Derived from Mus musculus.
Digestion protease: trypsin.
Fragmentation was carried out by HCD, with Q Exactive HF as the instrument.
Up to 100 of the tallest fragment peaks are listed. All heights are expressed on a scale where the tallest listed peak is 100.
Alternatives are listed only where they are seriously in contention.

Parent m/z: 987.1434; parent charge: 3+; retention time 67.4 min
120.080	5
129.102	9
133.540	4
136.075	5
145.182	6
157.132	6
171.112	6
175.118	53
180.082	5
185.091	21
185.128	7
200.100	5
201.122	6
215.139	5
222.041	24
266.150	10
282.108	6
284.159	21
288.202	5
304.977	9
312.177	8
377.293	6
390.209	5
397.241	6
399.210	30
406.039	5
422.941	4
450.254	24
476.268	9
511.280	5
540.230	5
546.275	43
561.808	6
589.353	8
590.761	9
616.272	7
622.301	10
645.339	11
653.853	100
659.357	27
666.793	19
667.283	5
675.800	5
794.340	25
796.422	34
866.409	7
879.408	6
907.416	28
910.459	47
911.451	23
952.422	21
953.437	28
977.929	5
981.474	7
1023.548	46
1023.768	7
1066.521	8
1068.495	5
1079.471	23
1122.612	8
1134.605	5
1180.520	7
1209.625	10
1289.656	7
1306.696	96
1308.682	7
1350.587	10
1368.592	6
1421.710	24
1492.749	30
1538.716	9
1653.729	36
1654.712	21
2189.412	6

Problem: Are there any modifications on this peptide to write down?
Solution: No reportable modification.

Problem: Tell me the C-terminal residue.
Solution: Arginine, R.

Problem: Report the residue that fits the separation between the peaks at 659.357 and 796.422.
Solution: The gap comes to 137.065. The residue that fits is histidine (H), residue mass 137.059.

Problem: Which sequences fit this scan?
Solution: IAQNDHDLGDTSTVADPSVINHLFSHR
Reliability: 99%

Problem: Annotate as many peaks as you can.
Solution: 120.080 is imm(F), 157.132 is a2, 171.112 is int. LG, 175.118 is y1, 185.091 is int. PS, 185.128 is b2, 201.122 is int. TV, 266.150 is int. PSV-H2O, 284.159 is int. PSV, 312.177 is y2, 397.241 is int. PSVI, 399.210 is y3, 546.275 is y4, 561.808 is y9(2+), 590.761 is b11(2+), 645.339 is y11-NH3(2+), 653.853 is y11(2+), 659.357 is y5, 675.800 is b13-H2O(2+), 794.340 is b7, 796.422 is y6, 907.416 is b8, 910.459 is y7, 981.474 is prec-NH3(3+), 1023.548 is y8, 1079.471 is b10, 1122.612 is y9, 1180.520 is b11, 1209.625 is y10, 1289.656 is y11-NH3, 1306.696 is y11, 1350.587 is b13-H2O, 1368.592 is b13, 1421.710 is y12, 1492.749 is y13, 1538.716 is b15, 1653.729 is b16

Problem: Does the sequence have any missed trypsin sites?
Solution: None present.

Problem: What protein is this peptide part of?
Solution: Acetyl-coenzyme A synthetase, cytoplasmic (Acss2, Q9QXG4), residues 670 to 696.